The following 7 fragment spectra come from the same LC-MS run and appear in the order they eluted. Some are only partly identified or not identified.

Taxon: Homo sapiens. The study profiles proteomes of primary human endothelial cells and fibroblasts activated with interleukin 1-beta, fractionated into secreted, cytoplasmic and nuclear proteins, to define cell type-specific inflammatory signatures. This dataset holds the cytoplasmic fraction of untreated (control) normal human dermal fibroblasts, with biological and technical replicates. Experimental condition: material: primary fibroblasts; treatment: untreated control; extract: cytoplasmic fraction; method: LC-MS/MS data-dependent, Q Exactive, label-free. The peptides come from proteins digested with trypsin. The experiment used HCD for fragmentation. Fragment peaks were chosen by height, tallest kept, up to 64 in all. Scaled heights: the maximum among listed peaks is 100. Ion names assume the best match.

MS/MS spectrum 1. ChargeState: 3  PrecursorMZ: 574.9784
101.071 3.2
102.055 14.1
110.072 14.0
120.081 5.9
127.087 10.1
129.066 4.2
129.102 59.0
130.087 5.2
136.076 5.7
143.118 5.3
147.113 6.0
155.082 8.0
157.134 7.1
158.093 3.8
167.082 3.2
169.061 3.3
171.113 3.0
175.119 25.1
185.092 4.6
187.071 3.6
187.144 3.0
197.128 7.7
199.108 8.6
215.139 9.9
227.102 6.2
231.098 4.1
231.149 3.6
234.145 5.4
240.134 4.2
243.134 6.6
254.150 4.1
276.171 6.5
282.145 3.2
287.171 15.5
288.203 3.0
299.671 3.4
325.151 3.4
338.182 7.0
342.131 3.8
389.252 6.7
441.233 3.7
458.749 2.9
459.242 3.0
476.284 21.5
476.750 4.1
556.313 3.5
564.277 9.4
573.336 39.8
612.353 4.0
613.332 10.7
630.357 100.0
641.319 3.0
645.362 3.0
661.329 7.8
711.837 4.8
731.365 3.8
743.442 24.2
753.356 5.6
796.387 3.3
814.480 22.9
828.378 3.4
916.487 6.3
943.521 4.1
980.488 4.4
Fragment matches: 175.119 [y1] | 288.203 [y2] | 389.252 [y3] | 476.284 [y4] | 573.336 [y5] | 287.171 [y5^2+] | 630.357 [y6] | 743.442 [y7] | 814.480 [y8] | 943.521 [y9] | 276.171 [b2] | 980.488 [b8] | 158.093 [y1-17] | 556.313 [y5-17] | 612.353 [y6-18] | 613.332 [y6-17] | 916.487 [b8-64] | 127.087 [internal GP-28] | 143.118 [internal IG-28] | 155.082 [internal GP] | 167.082 [internal PS-18] | 171.113 [internal IG] | 185.092 [internal PS] | 187.144 [internal TI-28] | 197.128 [internal TI-18] | 215.139 [internal TI] | 231.098 [internal TE] | 101.071 [immonium Q] | 102.055 [immonium E] | 120.081 [immonium F]
Rank 1: KFKQM[+15.9949]TEAIGPSTIR 0.99

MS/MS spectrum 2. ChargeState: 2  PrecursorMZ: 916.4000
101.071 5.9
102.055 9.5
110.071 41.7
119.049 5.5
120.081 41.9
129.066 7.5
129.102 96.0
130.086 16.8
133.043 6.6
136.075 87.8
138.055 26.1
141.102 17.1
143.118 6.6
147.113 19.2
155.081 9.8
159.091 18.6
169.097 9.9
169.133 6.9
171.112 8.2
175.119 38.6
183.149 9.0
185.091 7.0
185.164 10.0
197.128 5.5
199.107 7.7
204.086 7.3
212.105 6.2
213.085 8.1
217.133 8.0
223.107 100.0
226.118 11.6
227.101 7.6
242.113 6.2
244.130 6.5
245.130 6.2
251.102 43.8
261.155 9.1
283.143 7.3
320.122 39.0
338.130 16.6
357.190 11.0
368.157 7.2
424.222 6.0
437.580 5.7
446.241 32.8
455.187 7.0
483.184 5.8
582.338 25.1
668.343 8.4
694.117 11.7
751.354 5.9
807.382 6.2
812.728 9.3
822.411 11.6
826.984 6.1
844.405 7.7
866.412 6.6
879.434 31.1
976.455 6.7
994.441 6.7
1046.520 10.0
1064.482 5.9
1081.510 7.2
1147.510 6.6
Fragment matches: 147.113 [y1] | 261.155 [y2] | 424.222 [y3] | 668.343 [y5] | 822.411 [y7] | 879.434 [y8] | 1081.510 [y10] | 251.102 [b2] | 338.130 [b3] | 129.102 [y1-18] | 130.086 [y1-17] | 244.130 [y2-17] | 1064.482 [y10-17] | 320.122 [b3-18] | 483.184 [b4-18] | 223.107 [a2] | 155.081 [internal GP] | 212.105 [internal GPG] | 217.133 [internal PF-28] | 245.130 [internal PF] | 120.081 [immonium F] | 136.075 [immonium Y]
Rank 1: SYSYSYSN[+0.9840]GPGPFYNK 0.75; else SYSYSYSNGPGPFYNK via the M+1 peak 0.15

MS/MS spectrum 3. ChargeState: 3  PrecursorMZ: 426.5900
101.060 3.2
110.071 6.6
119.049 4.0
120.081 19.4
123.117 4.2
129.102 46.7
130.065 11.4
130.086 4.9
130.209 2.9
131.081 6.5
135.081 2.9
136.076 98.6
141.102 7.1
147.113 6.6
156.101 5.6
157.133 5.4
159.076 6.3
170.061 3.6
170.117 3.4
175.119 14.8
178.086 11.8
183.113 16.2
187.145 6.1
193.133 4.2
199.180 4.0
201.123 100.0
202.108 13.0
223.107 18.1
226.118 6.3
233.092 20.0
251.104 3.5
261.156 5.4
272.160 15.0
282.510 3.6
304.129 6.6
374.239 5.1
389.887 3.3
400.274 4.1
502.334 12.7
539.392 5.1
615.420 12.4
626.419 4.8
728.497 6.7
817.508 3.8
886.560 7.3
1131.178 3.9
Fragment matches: 147.113 [y1] | 261.156 [y2] | 131.081 [y2^2+] | 374.239 [y3] | 502.334 [y4] | 615.420 [y5] | 728.497 [y6] | 400.274 [y7^2+] | 129.102 [y1-18] | 130.086 [y1-17] | 201.123 [a2] | 159.076 [internal SA] | 223.107 [internal YS-28] | 233.092 [internal YS-18] | 251.104 [internal YS] | 272.160 [internal SAL] | 136.076 [immonium Y]
Rank 1: DLYSALIKLNK 0.90

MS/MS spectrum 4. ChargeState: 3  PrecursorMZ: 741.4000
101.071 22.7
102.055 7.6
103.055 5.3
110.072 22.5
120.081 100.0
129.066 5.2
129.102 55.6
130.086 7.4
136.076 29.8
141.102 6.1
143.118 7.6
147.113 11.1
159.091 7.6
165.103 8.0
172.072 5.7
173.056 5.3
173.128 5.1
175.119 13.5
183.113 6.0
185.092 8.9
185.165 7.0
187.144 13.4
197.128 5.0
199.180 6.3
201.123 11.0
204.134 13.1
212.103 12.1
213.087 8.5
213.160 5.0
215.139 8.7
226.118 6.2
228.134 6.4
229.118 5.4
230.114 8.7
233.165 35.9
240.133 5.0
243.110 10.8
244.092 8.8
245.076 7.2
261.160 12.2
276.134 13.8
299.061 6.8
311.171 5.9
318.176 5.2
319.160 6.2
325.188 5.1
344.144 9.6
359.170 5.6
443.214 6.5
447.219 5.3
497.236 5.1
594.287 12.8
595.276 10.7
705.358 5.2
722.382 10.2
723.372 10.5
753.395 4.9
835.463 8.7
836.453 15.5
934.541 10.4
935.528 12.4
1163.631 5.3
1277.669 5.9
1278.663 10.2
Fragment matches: 147.113 [y1] | 204.134 [y2] | 318.176 [y3] | 447.219 [y4] | 594.287 [y5] | 722.382 [y6] | 835.463 [y7] | 934.541 [y8] | 1277.669 [y11] | 261.160 [b2] | 129.102 [y1-18] | 130.086 [y1-17] | 705.358 [y6-17] | 233.165 [a2] | 228.134 [internal GAV] | 243.110 [internal NGA] | 344.144 [internal VDE] | 443.214 [internal VDEV] | 101.071 [immonium Q] | 102.055 [immonium E] | 120.081 [immonium F] | 1278.663 [y11 isotope]
Rank 1: IFQTLNGAVDEVVLKFENGK via the M+1 peak 0.40; else IFQTLNGAVDEVVLKFEN[+0.9840]GK 0.35; else IFQTLN[+0.9840]GAVDEVVLKFENGK 0.10

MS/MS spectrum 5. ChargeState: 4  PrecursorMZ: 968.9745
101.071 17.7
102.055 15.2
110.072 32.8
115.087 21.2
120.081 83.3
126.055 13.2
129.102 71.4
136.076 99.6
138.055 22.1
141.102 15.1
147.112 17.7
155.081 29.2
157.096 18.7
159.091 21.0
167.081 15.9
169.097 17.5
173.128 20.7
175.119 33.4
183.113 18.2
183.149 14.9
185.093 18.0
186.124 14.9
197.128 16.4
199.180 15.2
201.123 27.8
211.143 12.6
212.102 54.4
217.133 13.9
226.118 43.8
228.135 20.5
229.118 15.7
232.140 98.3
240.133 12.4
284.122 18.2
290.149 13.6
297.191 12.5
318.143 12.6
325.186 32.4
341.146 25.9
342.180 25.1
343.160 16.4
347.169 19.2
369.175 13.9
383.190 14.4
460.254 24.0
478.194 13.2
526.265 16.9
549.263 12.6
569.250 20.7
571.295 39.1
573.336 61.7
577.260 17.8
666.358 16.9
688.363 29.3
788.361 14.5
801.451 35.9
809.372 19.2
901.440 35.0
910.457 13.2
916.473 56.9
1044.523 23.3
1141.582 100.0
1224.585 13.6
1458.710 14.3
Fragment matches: 175.119 [y1] | 232.140 [y2] | 347.169 [y3] | 460.254 [y4] | 573.336 [y5] | 688.363 [y6] | 801.451 [y7] | 916.473 [y8] | 1044.523 [y9] | 1141.582 [y10] | 571.295 [y10^2+] | 1458.710 [y13] | 228.135 [b3] | 343.160 [b4] | 577.260 [b6] | 788.361 [b8] | 901.440 [b9] | 101.071 [a2] | 549.263 [a6] | 129.102 [internal GV-28] | 141.102 [internal AP-28] | 155.081 [internal PG] | 157.096 [internal GV] | 167.081 [internal PS-18] | 169.097 [internal AP] | 183.149 [internal LP-28] | 185.093 [internal PS] | 201.123 [internal DL-28] | 211.143 [internal LP] | 212.102 [internal PN] | 226.118 [internal PQ] | 229.118 [internal DL] | 284.122 [internal PAD] | 318.143 [internal PGY] | 325.186 [internal PNL] | 341.146 [internal PQD] | 342.180 [internal PPF] | 383.190 [internal PADV] | 526.265 [internal PPFPS] | 666.358 [internal PNLPPF] | 102.055 [immonium E] | 120.081 [immonium F] | 136.076 [immonium Y]
Rank 1: AGVDYAPNLPPFPSPADVKETM[+15.9949]TPGYPQDLDIIDGR 0.90

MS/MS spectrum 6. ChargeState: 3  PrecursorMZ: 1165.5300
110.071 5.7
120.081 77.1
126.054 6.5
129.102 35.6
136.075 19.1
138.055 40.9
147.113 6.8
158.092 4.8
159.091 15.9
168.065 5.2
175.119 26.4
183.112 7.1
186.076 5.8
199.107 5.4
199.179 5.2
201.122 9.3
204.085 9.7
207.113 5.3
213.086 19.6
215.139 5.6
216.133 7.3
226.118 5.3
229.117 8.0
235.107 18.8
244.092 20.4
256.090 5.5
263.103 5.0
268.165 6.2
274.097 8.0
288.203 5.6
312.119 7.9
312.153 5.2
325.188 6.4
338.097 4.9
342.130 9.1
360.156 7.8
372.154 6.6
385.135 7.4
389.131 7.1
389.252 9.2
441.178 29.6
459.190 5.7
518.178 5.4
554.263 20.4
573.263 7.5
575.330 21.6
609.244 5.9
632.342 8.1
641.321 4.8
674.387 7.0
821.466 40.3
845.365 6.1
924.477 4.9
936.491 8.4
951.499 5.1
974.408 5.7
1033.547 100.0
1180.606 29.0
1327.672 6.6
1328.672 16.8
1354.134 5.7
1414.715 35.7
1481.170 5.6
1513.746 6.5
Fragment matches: 175.119 [y1] | 288.203 [y2] | 389.252 [y3] | 575.330 [y4] | 674.387 [y5] | 821.466 [y6] | 936.491 [y7] | 1033.547 [y8] | 1180.606 [y9] | 1327.672 [y10] | 1414.715 [y11] | 216.133 [b2] | 845.365 [b8] | 974.408 [b9] | 609.244 [b11^2+] | 158.092 [y1-17] | 199.107 [b2-17] | 201.122 [internal EV-28] | 207.113 [internal SF-28] | 213.086 [internal PD] | 215.139 [internal TL] | 229.117 [internal EV] | 235.107 [internal SF] | 244.092 [internal EN] | 263.103 [internal DF] | 342.130 [internal PDE] | 360.156 [internal FPD] | 389.131 [internal DSAD] | 120.081 [immonium F] | 159.091 [immonium W] | 1328.672 [y10 isotope]
Rank 1: SKSSPDENENEVEDSADFVSFFPDFVWTLR via the M+1 peak 0.90

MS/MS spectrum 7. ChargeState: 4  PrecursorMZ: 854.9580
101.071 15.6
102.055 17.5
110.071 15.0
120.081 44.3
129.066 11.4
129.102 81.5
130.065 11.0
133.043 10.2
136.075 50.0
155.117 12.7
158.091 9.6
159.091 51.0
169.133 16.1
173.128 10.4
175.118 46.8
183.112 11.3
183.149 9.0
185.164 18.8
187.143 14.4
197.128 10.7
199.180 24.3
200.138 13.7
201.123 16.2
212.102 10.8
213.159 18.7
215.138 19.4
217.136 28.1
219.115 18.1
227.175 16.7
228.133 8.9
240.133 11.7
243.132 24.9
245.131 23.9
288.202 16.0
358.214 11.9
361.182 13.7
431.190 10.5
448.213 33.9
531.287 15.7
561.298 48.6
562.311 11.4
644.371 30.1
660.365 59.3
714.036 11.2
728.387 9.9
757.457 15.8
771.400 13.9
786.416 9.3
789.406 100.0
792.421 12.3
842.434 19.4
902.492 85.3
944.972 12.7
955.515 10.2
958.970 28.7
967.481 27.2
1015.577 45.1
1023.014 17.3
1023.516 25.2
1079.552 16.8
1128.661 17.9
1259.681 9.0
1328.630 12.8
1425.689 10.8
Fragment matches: 175.118 [y1] | 361.182 [y3] | 448.213 [y4] | 561.298 [y5] | 660.365 [y6] | 789.406 [y7] | 902.492 [y8] | 1015.577 [y9] | 1128.661 [y10] | 200.138 [b2] | 728.387 [b7] | 842.434 [b8] | 955.515 [b9] | 1328.630 [b12] | 958.970 [b17^2+] | 1023.014 [b18^2+] | 1079.552 [b19^2+] | 158.091 [y1-17] | 431.190 [y4-17] | 771.400 [y7-18] | 183.112 [b2-17] | 240.133 [b3-17] | 120.081 [b3-18^2+] | 129.066 [internal AG] | 173.128 [internal IS-28] | 185.164 [internal VI-28] | 199.180 [internal LL-28] | 201.123 [internal IS] | 213.159 [internal VI] | 215.138 [internal IE-28] | 217.136 [internal LM-28] | 227.175 [internal LL] | 228.133 [internal NI] | 243.132 [internal IE] | 245.131 [internal LM] | 358.214 [internal LML] | 101.071 [immonium Q] | 102.055 [immonium E] | 1023.516 [b18^2+ isotope]
Rank 1: KAGTQIENIEEDFRDGLKLMLLLEVISGER 0.99